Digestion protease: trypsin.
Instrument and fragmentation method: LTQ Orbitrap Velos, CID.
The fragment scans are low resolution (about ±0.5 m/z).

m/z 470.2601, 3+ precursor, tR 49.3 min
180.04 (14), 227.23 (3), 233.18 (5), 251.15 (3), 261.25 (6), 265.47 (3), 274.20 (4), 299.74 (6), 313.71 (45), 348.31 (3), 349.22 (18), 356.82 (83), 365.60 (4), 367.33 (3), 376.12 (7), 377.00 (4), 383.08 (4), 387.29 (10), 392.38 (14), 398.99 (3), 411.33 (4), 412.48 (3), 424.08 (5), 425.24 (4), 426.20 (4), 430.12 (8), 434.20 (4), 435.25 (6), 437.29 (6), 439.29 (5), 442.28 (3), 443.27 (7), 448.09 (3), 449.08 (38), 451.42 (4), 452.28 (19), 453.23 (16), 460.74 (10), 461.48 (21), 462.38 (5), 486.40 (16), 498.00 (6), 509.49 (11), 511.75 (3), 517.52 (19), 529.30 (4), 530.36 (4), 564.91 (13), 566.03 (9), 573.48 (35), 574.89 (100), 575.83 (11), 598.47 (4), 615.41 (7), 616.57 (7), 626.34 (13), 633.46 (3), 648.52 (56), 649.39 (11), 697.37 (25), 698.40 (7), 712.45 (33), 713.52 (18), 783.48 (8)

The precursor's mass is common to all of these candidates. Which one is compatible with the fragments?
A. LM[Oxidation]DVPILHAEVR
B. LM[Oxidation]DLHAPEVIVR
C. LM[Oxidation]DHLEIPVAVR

B, i.e. LM[Oxidation]DLHAPEVIVR. Looking at matched b and y ions, we get 6 for A, 20 for B and 11 for C.

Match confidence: very high
Peak annotations:
m/z 233.18: a2
m/z 261.25: b2
m/z 274.20: y2
m/z 313.71: b5 2+
m/z 349.22: b6 2+
m/z 356.82: y6 2+
m/z 376.12: b3
m/z 387.29: y3
m/z 392.38: y7 2+
m/z 460.74: y8 2+
m/z 486.40: y4
m/z 511.75: b9 2+
m/z 517.52: y9 2+
m/z 574.89: y10 2+
m/z 615.41: y5
m/z 626.34: b5
m/z 648.52: y11 2+
m/z 697.37: b6
m/z 698.40: b6 isotope
m/z 712.45: y6
m/z 713.52: y6 isotope
m/z 783.48: y7